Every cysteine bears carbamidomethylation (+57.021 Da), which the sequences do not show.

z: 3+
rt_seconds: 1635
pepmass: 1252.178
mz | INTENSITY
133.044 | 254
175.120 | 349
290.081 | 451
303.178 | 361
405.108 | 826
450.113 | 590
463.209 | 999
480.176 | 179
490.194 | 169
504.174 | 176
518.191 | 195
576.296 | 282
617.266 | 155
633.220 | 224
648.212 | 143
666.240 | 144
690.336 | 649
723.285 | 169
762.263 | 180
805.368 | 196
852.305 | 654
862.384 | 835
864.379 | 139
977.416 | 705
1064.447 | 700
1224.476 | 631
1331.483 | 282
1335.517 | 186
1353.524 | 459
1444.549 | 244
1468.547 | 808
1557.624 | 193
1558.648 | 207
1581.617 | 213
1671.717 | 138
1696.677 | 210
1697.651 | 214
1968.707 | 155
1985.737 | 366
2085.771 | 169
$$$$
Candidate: CECPTGFSYNDLLLVCEDIDECSN[Deamidated]GDNLCQR
Estimated probability: 99%
Modifications: deamidation on N24
Formula: C151H232N42O60S5
Monoisotopic mass: 3753.4997 Da
Matched intensity: 87%
Source protein: Fibrillin-2 (FBN2, P35556)
Location: 1833-1863
Order not shown by the fragments: C1-E2, P4-T5, G6-F7, S8-D11, L14-V15, C16-E17
Fragment assignments:
mz,ion
175.120,y1
303.178,y2
463.209,y3
576.296,y4
690.336,y5
805.368,y6
862.384,y7
977.416,y8
1064.447,y9
1224.476,y10
1353.524,y11
1468.547,y12
1581.617,y13
1696.677,y14
1985.737,y16
290.081,b2
450.113,b3
648.212,b5
852.305,b7
1331.483,b11
1444.549,b12
1557.624,b13
1335.517,y11-H2O
1968.707,y16-NH3
133.044,a1
405.108,CED internal
480.176,SYND internal
504.174,VCED internal
518.191,CEDI internal

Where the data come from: The sample was obtained from Homo sapiens. Conditions of this sample: strain: HEK293T; material: recombinant protein purified from conditioned medium; genotype: POGLUT2 and POGLUT3 double knockout; protein: FBN2 C-terminal fragment. Protein cleavage by trypsin. The instrument was Q Exactive, and the fragmentation method was HCD.